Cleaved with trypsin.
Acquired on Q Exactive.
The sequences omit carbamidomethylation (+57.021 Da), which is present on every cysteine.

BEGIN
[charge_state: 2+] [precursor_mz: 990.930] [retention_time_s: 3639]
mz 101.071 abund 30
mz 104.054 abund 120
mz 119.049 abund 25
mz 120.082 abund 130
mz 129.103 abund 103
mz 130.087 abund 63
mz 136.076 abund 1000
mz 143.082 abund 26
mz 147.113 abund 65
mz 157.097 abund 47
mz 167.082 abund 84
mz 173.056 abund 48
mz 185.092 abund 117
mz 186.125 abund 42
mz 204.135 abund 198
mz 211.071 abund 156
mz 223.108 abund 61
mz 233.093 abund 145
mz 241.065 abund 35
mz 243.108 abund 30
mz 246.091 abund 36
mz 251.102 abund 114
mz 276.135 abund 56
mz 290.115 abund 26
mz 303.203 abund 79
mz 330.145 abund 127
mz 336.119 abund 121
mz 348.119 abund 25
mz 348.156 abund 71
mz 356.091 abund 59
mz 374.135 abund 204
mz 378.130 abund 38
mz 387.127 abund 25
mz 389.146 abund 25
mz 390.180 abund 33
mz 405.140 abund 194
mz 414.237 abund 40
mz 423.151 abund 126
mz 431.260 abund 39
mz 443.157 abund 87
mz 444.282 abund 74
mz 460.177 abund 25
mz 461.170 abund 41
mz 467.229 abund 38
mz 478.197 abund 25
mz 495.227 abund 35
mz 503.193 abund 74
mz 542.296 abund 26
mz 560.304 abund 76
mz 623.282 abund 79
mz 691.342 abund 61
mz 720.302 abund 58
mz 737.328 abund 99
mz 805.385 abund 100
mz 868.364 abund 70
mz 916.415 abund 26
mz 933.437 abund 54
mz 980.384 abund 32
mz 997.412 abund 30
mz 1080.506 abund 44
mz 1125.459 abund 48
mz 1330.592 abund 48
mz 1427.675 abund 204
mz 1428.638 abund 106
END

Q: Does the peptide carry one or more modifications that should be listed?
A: None.

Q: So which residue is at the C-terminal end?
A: Lysine, symbol K.

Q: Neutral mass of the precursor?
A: 1979.845 Da, from (m/z − 1.00728) × 2.

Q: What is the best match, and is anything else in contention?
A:
1) GDYSMPSYFQNMEQVGK (0.99)

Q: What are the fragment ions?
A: 136.076 = Imm-Y | 1427.675 = y12 | 204.135 = y2 | 405.140 = b4-H2O | 233.093 = int YS-H2O | 120.082 = Imm-F | 330.145 = int PSY-H2O | 423.151 = b4 | 336.119 = b3 | 104.054 = Imm-M | 185.092 = int PS | 251.102 = int YS | 129.103 = y1-H2O | 805.385 = y7 | 737.328 = int PSYFQN | 167.082 = int PS-H2O | 623.282 = int PSYFQ | 303.203 = y3 | 560.304 = y5 | 503.193 = int QNME | 348.156 = int PSY | 147.113 = y1 | 130.087 = y1-NH3 | 223.108 = int YS-CO | 691.342 = y6 | 276.135 = int FQ | 933.437 = y8 | 173.056 = b2 | 1330.592 = y11 | 157.097 = int VG | 1080.506 = y9 | 186.125 = y2-H2O | 414.237 = y4-NH3 | 431.260 = y4 | 467.229 = y8 2+ | 246.091 = int NM | 495.227 = int PSYF | 390.180 = int FQN | 101.071 = Imm-Q | 243.108 = int QN | 916.415 = y8-NH3 | 542.296 = y5-H2O | 389.146 = int MEQ

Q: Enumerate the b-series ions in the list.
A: b2, b3 and b4.

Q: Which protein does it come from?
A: Glutaconyl-CoA decarboxylase subunit alpha (HMPREF9195_01433, A0AA87TER5, Treponema medium), residues 2 to 18.

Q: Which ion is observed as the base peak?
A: m/z 136.076 is identified as Imm-Y, representing the immonium ion of tyrosine.

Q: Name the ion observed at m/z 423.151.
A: m/z 423.151 represents b4, namely the first 4 residues (GDYS), charge 1+.